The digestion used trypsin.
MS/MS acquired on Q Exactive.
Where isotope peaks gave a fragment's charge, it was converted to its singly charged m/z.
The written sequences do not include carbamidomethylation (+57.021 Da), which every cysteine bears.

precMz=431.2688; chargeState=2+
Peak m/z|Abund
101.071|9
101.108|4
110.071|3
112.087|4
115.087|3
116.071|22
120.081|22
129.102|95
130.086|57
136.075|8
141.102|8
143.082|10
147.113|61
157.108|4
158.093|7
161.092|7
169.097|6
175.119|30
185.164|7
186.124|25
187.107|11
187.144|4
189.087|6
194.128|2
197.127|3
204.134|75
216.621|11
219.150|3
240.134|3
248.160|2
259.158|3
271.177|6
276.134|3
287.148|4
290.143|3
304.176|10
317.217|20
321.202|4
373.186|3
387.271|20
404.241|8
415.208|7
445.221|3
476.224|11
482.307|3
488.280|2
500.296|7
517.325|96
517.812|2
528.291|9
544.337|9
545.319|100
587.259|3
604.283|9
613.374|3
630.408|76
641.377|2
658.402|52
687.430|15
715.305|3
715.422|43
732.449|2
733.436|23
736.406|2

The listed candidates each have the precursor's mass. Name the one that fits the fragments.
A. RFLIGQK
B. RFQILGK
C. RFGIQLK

B, peptide RFQILGK. How many b and y ions match? 3 for A, 7 for B and 3 for C.

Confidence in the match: 99%
Identified fragments:
- 101.07: immonium Q
- 101.11: immonium K
- 112.09: immonium R-17
- 120.08: immonium F
- 129.10: y1-18
- 130.09: y1-17
- 147.11: y1
- 186.12: y2-18
- 187.11: y2-17
- 204.13: y2
- 276.13: internal FQ
- 287.15: b2-17
- 304.18: b2
- 317.22: y3
- 404.24: a3
- 415.21: b3-17
- 517.33: a4
- 528.29: b4-17
- 545.32: b4
- 630.41: a5
- 641.38: b5-17
- 658.40: b5
- 687.43: a6
- 715.42: b6